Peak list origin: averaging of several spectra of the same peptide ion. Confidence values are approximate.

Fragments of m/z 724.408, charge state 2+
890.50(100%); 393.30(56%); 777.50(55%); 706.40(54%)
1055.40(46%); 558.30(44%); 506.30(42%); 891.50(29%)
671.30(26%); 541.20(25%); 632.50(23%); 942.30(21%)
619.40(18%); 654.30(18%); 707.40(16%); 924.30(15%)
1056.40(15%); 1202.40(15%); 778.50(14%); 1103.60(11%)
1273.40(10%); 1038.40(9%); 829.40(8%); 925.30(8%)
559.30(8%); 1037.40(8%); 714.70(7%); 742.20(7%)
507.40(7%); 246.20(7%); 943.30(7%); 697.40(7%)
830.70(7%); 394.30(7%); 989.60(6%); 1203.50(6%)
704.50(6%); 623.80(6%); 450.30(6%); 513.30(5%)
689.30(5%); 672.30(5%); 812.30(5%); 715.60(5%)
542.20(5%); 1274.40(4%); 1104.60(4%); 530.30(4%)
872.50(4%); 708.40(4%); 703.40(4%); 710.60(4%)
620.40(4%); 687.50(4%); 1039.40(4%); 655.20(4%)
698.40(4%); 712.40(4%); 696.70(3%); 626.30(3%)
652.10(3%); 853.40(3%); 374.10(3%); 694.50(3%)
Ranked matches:
- ALC[+57.0215]NVIASLIFAR [firm]
Modifications: carbamidomethylation on C3
Elemental formula: C65H110N18O17S
Calculated monoisotopic mass: 1446.8017 Da
Explained intensity: 87%
Cleavages seen: 10 of 12
Residues the ladder does not order: A1-L2, A12-R13
Matched peaks:
* 246.20 = y2
* 393.30 = y3
* 506.30 = y4
* 619.40 = y5
* 706.40 = y6
* 777.50 = y7
* 890.50 = y8
* 989.60 = y9
* 1103.60 = y10
* 632.50 = y11^2
* 558.30 = b5
* 671.30 = b6
* 742.20 = b7
* 829.40 = b8
* 942.30 = b9
* 1055.40 = b10
* 1202.40 = b11
* 872.50 = y8-H2O
* 541.20 = b5-NH3
* 654.30 = b6-NH3
* 812.30 = b8-NH3
* 924.30 = b9-H2O
* 1037.40 = b10-H2O
* 1038.40 = b10-NH3
* 530.30 = a5
* 394.30 = y3+i
* 507.40 = y4+i
* 542.20 = b5-NH3+i
* 559.30 = b5+i
* 620.40 = y5+i
* 655.20 = b6-NH3+i
* 672.30 = b6+i
* 707.40 = y6+i
* 778.50 = y7+i
* 891.50 = y8+i
* 943.30 = b9+i
* 1039.40 = b10-NH3+i
* 1056.40 = b10+i
* 1104.60 = y10+i
* 1203.50 = b11+i

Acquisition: Sample organism: Rattus norvegicus. Fragmentation type: CID. The fragment scans are low resolution (about ±0.5 m/z).